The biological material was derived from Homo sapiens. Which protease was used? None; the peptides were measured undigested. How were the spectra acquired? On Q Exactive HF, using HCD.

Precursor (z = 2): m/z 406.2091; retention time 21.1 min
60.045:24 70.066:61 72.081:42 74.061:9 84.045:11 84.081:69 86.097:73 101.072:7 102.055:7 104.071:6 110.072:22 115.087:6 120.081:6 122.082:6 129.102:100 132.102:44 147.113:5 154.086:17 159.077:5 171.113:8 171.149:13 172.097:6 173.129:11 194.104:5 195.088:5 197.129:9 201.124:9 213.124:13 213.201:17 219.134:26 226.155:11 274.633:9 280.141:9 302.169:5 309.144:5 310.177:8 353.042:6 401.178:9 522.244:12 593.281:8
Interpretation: AAHGGQASL (0.98)
PTMs: none | Theoretical neutral mass: 810.3984 Da | Precursor mass error: +6.4 ppm | Intensity explained: 35% | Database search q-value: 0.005 | Source protein: YEATS domain-containing protein 2 (YEATS2, Q9ULM3) | Organism: Homo sapiens | Precursor neutral mass: 810.404 Da | Residues the ladder does not order: A1-H3, G4-Q6
Labelled peaks:
S immonium	60.045
Q-NH3 immonium	84.045
L/I immonium	86.097
Q immonium	101.072
H immonium	110.072
a2	115.087
y1	132.102
y2-H2O	201.124
y2	219.134
b3	280.141
b6	522.244
b7	593.281